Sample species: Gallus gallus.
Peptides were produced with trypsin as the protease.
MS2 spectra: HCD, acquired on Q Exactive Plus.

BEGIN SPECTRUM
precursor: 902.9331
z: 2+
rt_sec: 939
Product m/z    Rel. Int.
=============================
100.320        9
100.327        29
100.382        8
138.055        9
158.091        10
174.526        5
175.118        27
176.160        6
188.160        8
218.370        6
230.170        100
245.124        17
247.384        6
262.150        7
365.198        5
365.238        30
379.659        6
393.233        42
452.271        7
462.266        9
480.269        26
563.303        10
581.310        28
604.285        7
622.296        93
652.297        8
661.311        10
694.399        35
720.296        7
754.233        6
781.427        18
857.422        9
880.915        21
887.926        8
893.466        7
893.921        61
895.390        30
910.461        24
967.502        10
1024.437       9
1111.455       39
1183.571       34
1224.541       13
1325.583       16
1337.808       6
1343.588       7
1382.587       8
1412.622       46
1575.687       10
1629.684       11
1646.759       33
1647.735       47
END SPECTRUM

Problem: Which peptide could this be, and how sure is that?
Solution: [+229.1629]-YSTISEGTDC[+57.0215]SISR
ID confidence: high

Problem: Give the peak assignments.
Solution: y1+ 175.118, y2+ 262.150, y4+ 462.266, y5+ 622.296, y8+ 895.390, y9+ 1024.437, y10+ 1111.455, y11+ 1224.541, y12+ 1325.583, y13+ 1412.622, b1+ 393.233, b2+ 480.269, b3+ 581.310, b4+ 694.399, b5+ 781.427, b6+ 910.461, b7+ 967.502, b9+ 1183.571, b10+ 1343.588, y1-NH3+ 158.091, y2-NH3+ 245.124, y5-H2O+ 604.285, y6-NH3+ 720.296, b3-H2O+ 563.303, a1+ 365.238, a2+ 452.271, parent-H2O++ 893.921, whole tag 230.170

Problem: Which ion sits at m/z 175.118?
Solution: The identity of the m/z 175.118 peak is y1+: the last residue (R), charge 1+.